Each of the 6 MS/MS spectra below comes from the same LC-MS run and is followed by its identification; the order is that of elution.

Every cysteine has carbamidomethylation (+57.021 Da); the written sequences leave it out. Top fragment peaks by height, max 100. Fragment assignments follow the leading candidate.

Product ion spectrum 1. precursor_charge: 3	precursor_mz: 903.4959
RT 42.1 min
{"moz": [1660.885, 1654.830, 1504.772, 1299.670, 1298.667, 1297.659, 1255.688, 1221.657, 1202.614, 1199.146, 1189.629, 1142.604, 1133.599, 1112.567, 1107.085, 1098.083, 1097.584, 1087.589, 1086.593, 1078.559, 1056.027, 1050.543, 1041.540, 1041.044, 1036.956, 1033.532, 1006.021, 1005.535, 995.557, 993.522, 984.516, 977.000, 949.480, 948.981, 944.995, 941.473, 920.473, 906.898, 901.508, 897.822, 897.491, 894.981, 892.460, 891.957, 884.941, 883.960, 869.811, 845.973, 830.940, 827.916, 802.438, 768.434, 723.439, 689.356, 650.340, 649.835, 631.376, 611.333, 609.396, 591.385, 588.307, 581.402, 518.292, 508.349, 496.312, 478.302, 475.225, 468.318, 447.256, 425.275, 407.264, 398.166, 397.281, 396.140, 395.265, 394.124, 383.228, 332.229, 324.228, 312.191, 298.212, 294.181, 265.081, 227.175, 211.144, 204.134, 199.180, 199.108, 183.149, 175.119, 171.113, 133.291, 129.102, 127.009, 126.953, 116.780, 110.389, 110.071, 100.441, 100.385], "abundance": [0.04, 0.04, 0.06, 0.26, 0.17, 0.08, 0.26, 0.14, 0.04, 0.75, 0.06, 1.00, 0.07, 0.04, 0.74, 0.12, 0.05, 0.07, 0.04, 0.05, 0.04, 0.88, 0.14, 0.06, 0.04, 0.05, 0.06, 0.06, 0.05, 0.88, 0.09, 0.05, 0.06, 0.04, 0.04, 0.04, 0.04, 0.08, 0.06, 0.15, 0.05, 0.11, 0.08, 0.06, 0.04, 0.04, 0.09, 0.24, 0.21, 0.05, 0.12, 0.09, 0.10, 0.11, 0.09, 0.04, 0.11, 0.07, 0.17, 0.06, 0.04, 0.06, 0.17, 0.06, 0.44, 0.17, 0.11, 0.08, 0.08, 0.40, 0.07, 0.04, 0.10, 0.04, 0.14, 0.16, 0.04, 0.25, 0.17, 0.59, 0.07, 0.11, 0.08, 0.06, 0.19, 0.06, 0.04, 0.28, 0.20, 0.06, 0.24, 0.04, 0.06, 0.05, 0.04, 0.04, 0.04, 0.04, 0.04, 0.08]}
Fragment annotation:
  204.134 y2 +GK
  332.229 y3 +K
  447.256 y4 +D
  518.292 y5 +A
  631.376 y6 +I
  768.434 y7 +H
  995.557 y9 +NL
  1221.657 y11 +PE
  611.333 y11^2
  1504.772 y14 +PGE
  1660.885 y15 +R
  830.940 y15^2
  944.995 y17^2 +ID
  993.522 y18^2 +P
  1050.543 y19^2 +N
  1107.085 y20^2 +I
  1142.604 y21^2 +A
  1199.146 y22^2 +L
  1255.688 y23^2 +I
  869.811 y24^3 +P
  199.108 b2 +TP
  312.191 b3 +I
  425.275 b4 +L
  496.312 b5 +A
  609.396 b6 +I
  723.439 b7 +N
  129.102 y1-18
  984.516 y18-18^2
  1041.540 y19-18^2
  1098.083 y20-18^2
  1133.599 y21-18^2
  294.181 b3-18
  407.264 b4-18
  478.302 b5-18
  591.385 b6-18
  1087.589 b20-17^2
  171.113 a2
  397.281 a4
  468.318 a5
  581.402 a6
  897.491 precursor-18^3
  897.822 precursor-17^3
  183.149 int(PI-28)
  199.180 int(IL-28)
  211.144 int(PI)
  227.175 int(IL)
  298.212 int(ILA)
  324.228 int(PIL)
  395.265 int(PILA)
  508.349 int(PILAI)
  110.071 imm H
Interpretation: TPILAINPIDRPGEPENLHIADKGK (99%)
Error: +0.1 ppm; Cleavages seen: 18 of 24; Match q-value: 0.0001; Protein: Titin (TTN, Q8WZ42); Taxon: Homo sapiens; Residues whose order the peaks leave open: I9-D10, P12-E14, P15-E16, N17-L18, G24-K25

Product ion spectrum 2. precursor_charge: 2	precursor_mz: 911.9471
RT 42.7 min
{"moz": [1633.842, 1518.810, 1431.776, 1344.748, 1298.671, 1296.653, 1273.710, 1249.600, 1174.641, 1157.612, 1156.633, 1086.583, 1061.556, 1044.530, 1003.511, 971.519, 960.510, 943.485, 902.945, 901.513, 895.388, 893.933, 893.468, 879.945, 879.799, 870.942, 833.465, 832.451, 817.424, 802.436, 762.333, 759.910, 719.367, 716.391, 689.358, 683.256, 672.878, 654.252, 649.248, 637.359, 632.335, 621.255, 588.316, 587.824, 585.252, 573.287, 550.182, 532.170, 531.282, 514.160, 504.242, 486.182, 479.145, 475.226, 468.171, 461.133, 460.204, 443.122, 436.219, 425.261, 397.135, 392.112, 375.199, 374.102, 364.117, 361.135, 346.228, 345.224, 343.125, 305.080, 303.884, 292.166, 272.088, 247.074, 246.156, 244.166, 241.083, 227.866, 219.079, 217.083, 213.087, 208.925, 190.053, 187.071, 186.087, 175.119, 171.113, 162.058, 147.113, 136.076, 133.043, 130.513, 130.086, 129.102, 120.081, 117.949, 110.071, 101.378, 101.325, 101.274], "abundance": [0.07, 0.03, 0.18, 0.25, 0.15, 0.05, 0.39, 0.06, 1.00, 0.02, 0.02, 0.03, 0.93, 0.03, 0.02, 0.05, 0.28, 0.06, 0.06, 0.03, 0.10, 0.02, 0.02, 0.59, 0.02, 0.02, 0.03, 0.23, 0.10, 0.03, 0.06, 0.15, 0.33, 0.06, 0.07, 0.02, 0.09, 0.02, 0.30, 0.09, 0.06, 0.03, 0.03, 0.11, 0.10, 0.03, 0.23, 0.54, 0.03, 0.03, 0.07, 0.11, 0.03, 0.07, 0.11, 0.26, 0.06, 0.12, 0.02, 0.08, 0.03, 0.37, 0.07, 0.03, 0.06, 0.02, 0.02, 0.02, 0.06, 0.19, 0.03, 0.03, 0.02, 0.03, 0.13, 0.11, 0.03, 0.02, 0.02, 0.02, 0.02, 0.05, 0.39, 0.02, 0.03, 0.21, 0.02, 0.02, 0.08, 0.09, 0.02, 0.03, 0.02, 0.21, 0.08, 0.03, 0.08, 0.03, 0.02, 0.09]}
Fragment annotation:
  175.119 y1 +R
  246.156 y2 +A
  375.199 y3 +E
  504.242 y4 +E
  632.335 y5 +K
  719.367 y6 +S
  832.451 y7 +I
  960.510 y8 +Q
  1061.556 y9 +T
  531.282 y9^2
  1174.641 y10 +I
  587.824 y10^2
  1273.710 y11 +V
  637.359 y11^2
  1344.748 y12 +A
  672.878 y12^2
  1431.776 y13 +S
  716.391 y13^2
  1518.810 y14 +S
  759.910 y14^2
  1633.842 y15 +D
  817.424 y15^2
  190.053 b1 +[+42.0106]-M[+15.9949]
  305.080 b2 +D
  392.112 b3 +S
  479.145 b4 +S
  550.182 b5 +A
  649.248 b6 +V
  762.333 b7 +I
  943.485 y8-17
  1044.530 y9-17
  1156.633 y10-18
  1157.612 y10-17
  241.083 b2-64
  374.102 b3-18
  461.133 b4-18
  486.182 b5-64
  532.170 b5-18
  585.252 b6-64
  162.058 a1
  364.117 a3
  621.255 a6
  879.945 precursor-64^2
  902.945 precursor-18^2
  171.113 int(AV)
  361.135 int(DSSA)
Interpretation: [+42.0106]-M[+15.9949]DSSAVITQISKEEAR (99%)
Error: +1.0 ppm; Cleavages seen: 15 of 15; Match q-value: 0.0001; Protein: Carboxy-terminal domain RNA polymerase II polypeptide A small phosphatase 1 (CTDSP1, Q9GZU7); Taxon: Homo sapiens; Residues whose order the peaks leave open: none

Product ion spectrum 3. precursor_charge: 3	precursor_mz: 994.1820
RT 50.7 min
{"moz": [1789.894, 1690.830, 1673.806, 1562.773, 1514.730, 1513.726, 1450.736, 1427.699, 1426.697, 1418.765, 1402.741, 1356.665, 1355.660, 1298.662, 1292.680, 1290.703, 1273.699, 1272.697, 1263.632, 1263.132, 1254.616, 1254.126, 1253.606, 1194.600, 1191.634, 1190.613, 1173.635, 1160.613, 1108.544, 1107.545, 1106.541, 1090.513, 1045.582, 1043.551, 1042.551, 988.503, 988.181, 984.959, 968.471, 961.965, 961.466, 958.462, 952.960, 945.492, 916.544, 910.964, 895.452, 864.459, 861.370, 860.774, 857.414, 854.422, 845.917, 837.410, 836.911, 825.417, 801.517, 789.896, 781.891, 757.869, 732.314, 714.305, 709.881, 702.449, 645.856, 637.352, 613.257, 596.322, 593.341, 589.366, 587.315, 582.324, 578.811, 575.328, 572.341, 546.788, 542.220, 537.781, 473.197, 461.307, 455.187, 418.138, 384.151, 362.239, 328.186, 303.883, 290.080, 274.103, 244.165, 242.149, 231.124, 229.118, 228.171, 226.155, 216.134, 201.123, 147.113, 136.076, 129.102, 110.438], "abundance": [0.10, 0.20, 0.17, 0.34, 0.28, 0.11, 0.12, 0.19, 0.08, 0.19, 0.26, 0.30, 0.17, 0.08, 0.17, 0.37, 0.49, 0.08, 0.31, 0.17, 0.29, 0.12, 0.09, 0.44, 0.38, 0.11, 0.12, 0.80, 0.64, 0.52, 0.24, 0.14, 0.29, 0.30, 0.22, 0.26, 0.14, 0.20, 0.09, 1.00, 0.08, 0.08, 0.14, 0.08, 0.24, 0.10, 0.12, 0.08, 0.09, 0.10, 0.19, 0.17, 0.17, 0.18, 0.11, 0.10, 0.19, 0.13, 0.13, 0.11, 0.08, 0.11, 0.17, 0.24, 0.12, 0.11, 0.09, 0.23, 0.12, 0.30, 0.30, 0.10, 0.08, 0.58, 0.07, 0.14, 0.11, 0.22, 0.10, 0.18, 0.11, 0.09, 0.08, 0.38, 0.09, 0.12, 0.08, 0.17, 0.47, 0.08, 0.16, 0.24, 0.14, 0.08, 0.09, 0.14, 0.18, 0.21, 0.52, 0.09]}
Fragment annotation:
  147.113 y1 +K
  362.239 y3 +SK
  461.307 y4 +V
  589.366 y5 +Q
  702.449 y6 +I
  801.517 y7 +V
  916.544 y8 +D
  1045.582 y9 +E
  1160.613 y10 +D
  1273.699 y11 +I
  637.352 y11^2
  1402.741 y12 +E
  1562.773 y13 +C
  781.891 y13^2
  1690.830 y14 +Q
  845.917 y14^2
  1789.894 y15 +V
  895.452 y15^2
  988.503 y17^2 +SV
  1194.600 y21^2
  1263.132 y22^2 +H
  229.118 b2 +EV
  328.186 b3 +V
  593.341 b5 +KH
  546.788 b10^2
  1191.634 b11 +V
  596.322 b11^2
  1290.703 b12 +V
  645.856 b12^2
  1418.765 b13 +Q
  709.881 b13^2
  789.896 b14^2 +C
  854.422 b15^2 +E
  910.964 b16^2 +I
  968.471 b17^2 +D
  1090.513 b19^2 +ED
  129.102 y1-18
  572.341 y5-17
  1673.806 y14-17
  836.911 y14-18^2
  837.410 y14-17^2
  1254.126 y22-18^2
  1254.616 y22-17^2
  575.328 b5-18
  537.781 b10-18^2
  1173.635 b11-18
  587.315 b11-18^2
  1272.697 b12-18
  201.123 a2
  988.181 precursor-18^3
  216.134 int(SK)
  228.171 int(VK)
  242.149 int(IQ)
  290.080 int(CE)
  418.138 int(QCE)
  1263.632 y22^2 M+1
Interpretation: EVVKHPSVESVVQCEIDEDVIQVSKK (99%)
Error: +0.6 ppm; Cleavages seen: 20 of 25; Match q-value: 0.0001; Protein: Spermidine synthase (SRM, P19623); Taxon: Homo sapiens; Residues whose order the peaks leave open: E1-V2, P6-E9, S24-K25

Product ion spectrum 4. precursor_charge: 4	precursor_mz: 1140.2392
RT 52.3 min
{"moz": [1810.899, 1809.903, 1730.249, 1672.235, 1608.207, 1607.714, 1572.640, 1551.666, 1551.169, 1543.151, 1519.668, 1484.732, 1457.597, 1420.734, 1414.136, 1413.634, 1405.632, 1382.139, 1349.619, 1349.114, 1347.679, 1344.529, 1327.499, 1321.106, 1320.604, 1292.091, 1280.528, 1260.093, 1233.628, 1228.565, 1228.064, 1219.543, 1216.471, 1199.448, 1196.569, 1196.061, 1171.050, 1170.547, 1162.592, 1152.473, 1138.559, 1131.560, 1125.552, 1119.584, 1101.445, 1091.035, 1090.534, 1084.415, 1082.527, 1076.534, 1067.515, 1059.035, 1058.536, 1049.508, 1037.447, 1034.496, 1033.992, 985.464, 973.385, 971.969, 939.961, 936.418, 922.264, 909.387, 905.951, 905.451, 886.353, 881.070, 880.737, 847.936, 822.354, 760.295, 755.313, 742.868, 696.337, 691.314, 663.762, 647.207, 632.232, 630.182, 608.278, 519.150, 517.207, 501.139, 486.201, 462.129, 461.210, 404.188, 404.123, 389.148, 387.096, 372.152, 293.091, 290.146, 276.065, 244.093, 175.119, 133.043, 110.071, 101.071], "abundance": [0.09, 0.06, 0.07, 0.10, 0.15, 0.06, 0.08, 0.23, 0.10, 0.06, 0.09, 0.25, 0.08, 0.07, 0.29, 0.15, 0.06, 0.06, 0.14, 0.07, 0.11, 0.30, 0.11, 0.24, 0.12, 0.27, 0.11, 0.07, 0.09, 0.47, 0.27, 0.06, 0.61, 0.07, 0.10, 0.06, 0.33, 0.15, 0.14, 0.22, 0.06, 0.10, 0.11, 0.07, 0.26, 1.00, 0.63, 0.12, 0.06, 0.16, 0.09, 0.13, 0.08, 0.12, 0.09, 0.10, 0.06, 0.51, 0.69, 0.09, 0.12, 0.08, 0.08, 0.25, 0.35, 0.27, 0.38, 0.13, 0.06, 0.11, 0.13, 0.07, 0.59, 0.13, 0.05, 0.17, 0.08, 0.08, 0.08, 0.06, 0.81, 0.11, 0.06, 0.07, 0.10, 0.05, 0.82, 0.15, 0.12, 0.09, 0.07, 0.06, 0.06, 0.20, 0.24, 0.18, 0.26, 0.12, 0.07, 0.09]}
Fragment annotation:
  175.119 y1 +R
  290.146 y2 +D
  404.188 y3 +N
  461.210 y4 +G
  608.278 y5 +F
  755.313 y6 +M[+15.9949]
  886.353 y7 +M
  973.385 y8 +S
  1101.445 y9 +Q
  1216.471 y10 +D
  1344.529 y11 +Q
  1572.640 y13 +DL
  936.418 b8
  1049.508 b9 +L
  1162.592 b10 +L
  1233.628 b11 +A
  1347.679 b12 +N
  1484.732 b13 +H
  742.868 b13^2
  847.936 b15^2 +PL
  1809.903 b16 +D
  905.451 b16^2
  985.464 b17^2 +C
  1033.992 b18^2 +P
  1090.534 b19^2 +I
  1170.547 b20^2 +C
  1228.064 b21^2 +D
  1292.091 b22^2 +Q
  1320.604 b23^2 +G
  880.737 b23^3
  1349.114 b24^2 +G
  1413.634 b25^2 +E
  1551.169 b27^2 +CD
  1607.714 b28^2 +L
  691.314 y6-64
  822.354 y7-64
  909.387 y8-64
  1037.447 y9-64
  1084.415 y9-17
  1152.473 y10-64
  1199.448 y10-17
  1280.528 y11-64
  1327.499 y11-17
  663.762 y11-18^2
  1420.734 b13-64
  1219.543 b21-17^2
  244.093 int(DQ)
  276.065 int(DC)
  372.152 int(QDQ)
  389.148 int(LDC)
  404.123 int(CDQ)
  462.129 int(GECD)
  486.201 int(PLDC)
  517.207 int(ICDQ)
  696.337 int(PLDCPI)
  101.071 imm Q
  110.071 imm H
  133.043 imm C(cam)
  881.070 b23^3 M+1
  905.951 b16^2 M+1
  1034.496 b18^2 M+1
  1091.035 b19^2 M+1
  1171.050 b20^2 M+1
  1228.565 b21^2 M+1
  1321.106 b23^2 M+1
  1349.619 b24^2 M+1
  1414.136 b25^2 M+1
  1551.666 b27^2 M+1
  1608.207 b28^2 M+1
  1810.899 b16 M+1
Interpretation: AREGVM[+15.9949]EFLLANHPLDCPICDQGGECDLQDQSMM[+15.9949]FGNDR (95%)
Error: +1.2 ppm; Cleavages seen: 30 of 38; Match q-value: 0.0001; Protein: NADH-ubiquinone oxidoreductase 75 kDa subunit, mitochondrial (NDUFS1, P28331); Taxon: Homo sapiens; Residues whose order the peaks leave open: A1-F8, P14-L15

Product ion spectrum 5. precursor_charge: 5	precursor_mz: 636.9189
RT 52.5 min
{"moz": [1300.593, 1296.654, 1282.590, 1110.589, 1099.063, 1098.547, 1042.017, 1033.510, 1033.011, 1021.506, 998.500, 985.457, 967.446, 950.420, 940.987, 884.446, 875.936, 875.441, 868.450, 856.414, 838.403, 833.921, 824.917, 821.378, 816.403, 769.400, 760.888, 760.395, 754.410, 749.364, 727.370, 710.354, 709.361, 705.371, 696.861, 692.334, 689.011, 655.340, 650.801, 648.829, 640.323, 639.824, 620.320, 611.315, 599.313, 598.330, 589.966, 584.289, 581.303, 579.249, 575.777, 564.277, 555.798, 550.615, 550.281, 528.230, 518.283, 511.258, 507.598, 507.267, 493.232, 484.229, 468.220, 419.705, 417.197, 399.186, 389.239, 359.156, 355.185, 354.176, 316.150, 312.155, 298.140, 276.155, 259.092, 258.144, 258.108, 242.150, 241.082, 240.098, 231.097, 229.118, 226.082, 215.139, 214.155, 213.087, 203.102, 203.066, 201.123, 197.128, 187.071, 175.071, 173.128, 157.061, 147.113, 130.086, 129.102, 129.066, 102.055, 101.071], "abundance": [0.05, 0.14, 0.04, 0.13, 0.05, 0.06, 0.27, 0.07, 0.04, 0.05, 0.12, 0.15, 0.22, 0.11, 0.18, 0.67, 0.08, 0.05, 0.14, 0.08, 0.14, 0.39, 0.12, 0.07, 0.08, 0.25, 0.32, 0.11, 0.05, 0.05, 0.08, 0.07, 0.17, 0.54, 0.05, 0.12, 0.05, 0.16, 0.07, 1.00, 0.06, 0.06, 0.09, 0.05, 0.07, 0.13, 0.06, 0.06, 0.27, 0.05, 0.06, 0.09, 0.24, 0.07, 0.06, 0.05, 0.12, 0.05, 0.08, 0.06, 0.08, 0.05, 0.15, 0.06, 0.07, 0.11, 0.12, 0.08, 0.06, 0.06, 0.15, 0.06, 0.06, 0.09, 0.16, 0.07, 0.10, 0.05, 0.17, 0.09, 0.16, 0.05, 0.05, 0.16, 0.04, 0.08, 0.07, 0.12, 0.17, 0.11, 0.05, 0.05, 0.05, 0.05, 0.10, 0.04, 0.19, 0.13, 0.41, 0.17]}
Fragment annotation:
  147.113 y1 +K
  276.155 y2 +E
  389.239 y3 +L
  518.283 y4 +E
  655.340 y5 +H
  754.410 y6 +V
  868.450 y7 +N
  1110.589 y10 +GGK
  555.798 y10^2
  620.320 y11^2 +E
  1296.654 y12 +G
  648.829 y12^2
  705.371 y13^2 +L
  769.400 y14^2 +Q
  833.921 y15^2 +E
  884.446 y16^2 +T
  589.966 y16^3
  940.987 y17^2 +L
  998.500 y18^2 +D
  1042.017 y19^2 +S
  599.313 b5
  727.370 b6 +Q
  856.414 b7 +E
  985.457 b8 +E
  493.232 b8^2
  1098.547 b9 +I
  1300.593 b11 +SD
  650.801 b11^2
  129.102 y1-18
  130.086 y1-17
  258.144 y2-18
  611.315 y11-18^2
  639.824 y12-18^2
  696.861 y13-17^2
  760.395 y14-18^2
  760.888 y14-17^2
  824.917 y15-18^2
  875.441 y16-18^2
  875.936 y16-17^2
  1033.011 y19-18^2
  1033.510 y19-17^2
  226.082 b2-18
  354.176 b3-18
  468.220 b4-18
  581.303 b5-18
  709.361 b6-18
  355.185 b6-18^2
  838.403 b7-18
  419.705 b7-18^2
  967.446 b8-18
  484.229 b8-18^2
  584.289 b10-18^2
  1282.590 b11-18
  102.055 a1
  173.128 int(IS-28)
  175.071 int(SD-28)
  187.071 int(GE)
  197.128 int(LT-18)
  201.123 int(IS)
  203.066 int(SD)
  203.102 int(TE-28)
  213.087 int(TE-18)
  214.155 int(LQ-28)
  215.139 int(LT)
  229.118 int(DL)
  231.097 int(TE)
  240.098 int(QE-18)
  241.082 int(EE-18)
  242.150 int(LQ)
  258.108 int(QE)
  259.092 int(EE)
  298.140 int(ISD-18)
  316.150 int(ISD)
  359.156 int(TEQ)
  417.197 int(SDLT)
  101.071 imm Q
  640.323 y12-18^2 M+1
Interpretation: ENKNLQEEISDLTEQLGEGGKNVHELEK (99%)
Error: -0.0 ppm; Cleavages seen: 21 of 27; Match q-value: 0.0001; Protein: Myosin-6 (MYH6, P13533); Taxon: Homo sapiens; Residues whose order the peaks leave open: E1-L5, G19-K21

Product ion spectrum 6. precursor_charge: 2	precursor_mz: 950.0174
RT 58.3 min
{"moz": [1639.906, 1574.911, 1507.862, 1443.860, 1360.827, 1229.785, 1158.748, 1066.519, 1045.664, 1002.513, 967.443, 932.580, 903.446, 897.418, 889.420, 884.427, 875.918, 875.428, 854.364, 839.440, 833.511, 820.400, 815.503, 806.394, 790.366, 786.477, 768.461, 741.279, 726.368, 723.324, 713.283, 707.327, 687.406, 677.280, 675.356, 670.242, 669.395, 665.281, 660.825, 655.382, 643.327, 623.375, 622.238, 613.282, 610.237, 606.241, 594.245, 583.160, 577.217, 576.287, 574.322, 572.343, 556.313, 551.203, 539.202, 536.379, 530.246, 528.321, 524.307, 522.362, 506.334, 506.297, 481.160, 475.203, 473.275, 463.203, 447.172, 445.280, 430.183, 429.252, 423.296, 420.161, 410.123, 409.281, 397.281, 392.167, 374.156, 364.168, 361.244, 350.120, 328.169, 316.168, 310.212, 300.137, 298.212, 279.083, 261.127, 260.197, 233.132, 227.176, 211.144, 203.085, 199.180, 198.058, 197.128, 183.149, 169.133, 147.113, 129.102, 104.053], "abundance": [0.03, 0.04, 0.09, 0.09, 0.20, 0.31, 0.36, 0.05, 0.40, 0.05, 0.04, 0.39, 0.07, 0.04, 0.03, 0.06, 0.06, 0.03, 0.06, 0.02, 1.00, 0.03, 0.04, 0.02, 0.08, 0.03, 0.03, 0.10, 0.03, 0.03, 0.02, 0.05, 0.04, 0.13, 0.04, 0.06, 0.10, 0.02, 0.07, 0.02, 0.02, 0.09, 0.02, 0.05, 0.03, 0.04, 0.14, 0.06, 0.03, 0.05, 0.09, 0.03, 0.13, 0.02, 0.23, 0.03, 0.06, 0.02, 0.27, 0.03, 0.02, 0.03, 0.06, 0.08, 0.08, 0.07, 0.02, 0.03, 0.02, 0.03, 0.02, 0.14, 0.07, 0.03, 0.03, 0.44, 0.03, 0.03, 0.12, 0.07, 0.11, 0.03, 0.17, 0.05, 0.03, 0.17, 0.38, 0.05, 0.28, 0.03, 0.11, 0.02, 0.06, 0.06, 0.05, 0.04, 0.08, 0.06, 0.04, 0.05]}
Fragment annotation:
  147.113 y1 +K
  260.197 y2 +I
  361.244 y3 +T
  524.307 y4 +Y
  623.375 y5 +V
  833.511 y7 +PL
  932.580 y8 +V
  1045.664 y9 +L
  1158.748 y10 +L
  1229.785 y11 +A
  1360.827 y12 +M
  1507.862 y13 +M[+15.9949]
  261.127 b2 +M[+15.9949]L
  392.167 b3 +M
  539.202 b4 +M[+15.9949]
  670.242 b5 +M
  741.279 b6 +A
  854.364 b7 +L
  967.443 b8 +L
  1066.519 b9 +V
  129.102 y1-18
  506.297 y4-18
  815.503 y7-18
  1443.860 y13-64
  1574.911 y14-64
  197.128 b2-64
  328.169 b3-64
  374.156 b3-18
  475.203 b4-64
  606.241 b5-64
  677.280 b6-64
  790.366 b7-64
  903.446 b8-64
  1002.513 b9-64
  233.132 a2
  364.168 a3
  713.283 a6
  183.149 int(PL-28)
  199.180 int(LL-28)
  203.085 int(MA)
  211.144 int(PL)
  227.176 int(LL)
  279.083 int(MM[+15.9949])
  298.212 int(ALL)
  310.212 int(LVP)
  316.168 int(MAL)
  350.120 int(M[+15.9949]MA)
  397.281 int(ALLV)
  409.281 int(VPLV)
  410.123 int(MM[+15.9949]M)
  423.296 int(LLVP)
  429.252 int(MALL)
  463.203 int(M[+15.9949]MAL)
  473.275 int(PLVY)
  481.160 int(MM[+15.9949]MA)
  574.322 int(PLVYT)
  687.406 int(PLVYTI)
  104.053 imm M
Interpretation: M[+15.9949]LMM[+15.9949]MALLVPLVYTIK (98%)
Error: +2.6 ppm; Cleavages seen: 13 of 15; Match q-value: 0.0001; Protein: Cytochrome c1, heme protein, mitochondrial (CYC1, P08574); Taxon: Homo sapiens; Residues whose order the peaks leave open: M1-L2, P10-L11

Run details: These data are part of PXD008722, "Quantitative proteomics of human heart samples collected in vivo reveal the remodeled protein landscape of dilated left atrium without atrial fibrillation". The material is from Homo sapiens. Sample conditions: material: right atrium biopsy; clinical group: mitral valve regurgitation; fraction: 8. enzyme=trypsin. The fragmentation method was HCD, and the measurements were made on Q Exactive.